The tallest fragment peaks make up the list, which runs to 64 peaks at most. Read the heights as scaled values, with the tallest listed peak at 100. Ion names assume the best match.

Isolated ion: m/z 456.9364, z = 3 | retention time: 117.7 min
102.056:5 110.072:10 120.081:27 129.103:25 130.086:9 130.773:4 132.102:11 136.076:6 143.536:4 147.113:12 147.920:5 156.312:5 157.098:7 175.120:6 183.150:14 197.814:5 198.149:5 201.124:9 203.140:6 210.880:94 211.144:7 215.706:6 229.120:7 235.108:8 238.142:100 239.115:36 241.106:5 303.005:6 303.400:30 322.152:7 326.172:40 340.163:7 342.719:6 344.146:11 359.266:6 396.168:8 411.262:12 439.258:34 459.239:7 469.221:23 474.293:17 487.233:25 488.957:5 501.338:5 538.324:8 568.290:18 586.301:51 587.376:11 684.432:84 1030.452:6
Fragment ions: 147.113 y1 +K | 359.266 y3 +LV | 474.293 y4 +D | 587.376 y5 +L | 684.432 y6 +P | 342.719 y6 2+ | 239.115 b2 +TH | 340.163 b3 +T | 487.233 b4 +F | 586.301 b5 +V | 129.103 y1-H2O | 130.086 y1-NH3 | 322.152 b3-H2O | 469.221 b4-H2O | 568.290 b5-H2O | 459.239 a4 | 183.150 int PL-CO | 201.124 int LD-CO | 211.144 int PL | 229.120 int LD | 326.172 int PLD | 439.258 int PLDL | 538.324 int PLDLV | 110.072 imm H | 120.081 imm F
Possible sequences:
- THTFVVPLDLVK (firm, 99%)
Explained intensity: 58%; Bond coverage: 9 of 11; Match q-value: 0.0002; Protein: Phosphate carrier protein, mitochondrial (Mpcp2, Q9XZE4); Protein's organism: Drosophila melanogaster; Stretches of unproven order: T1-H2, L10-V11

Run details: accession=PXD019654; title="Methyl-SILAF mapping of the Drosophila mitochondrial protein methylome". Sample organism: Drosophila melanogaster. Larvae grown on holidic food with light or isotope-labelled serine; total larval proteins reduced, alkylated, trypsin-digested, desalted on C18; LC-MS/MS on Q Exactive HF. The protein sample was treated with trypsin for digestion. Acquired with HCD fragmentation.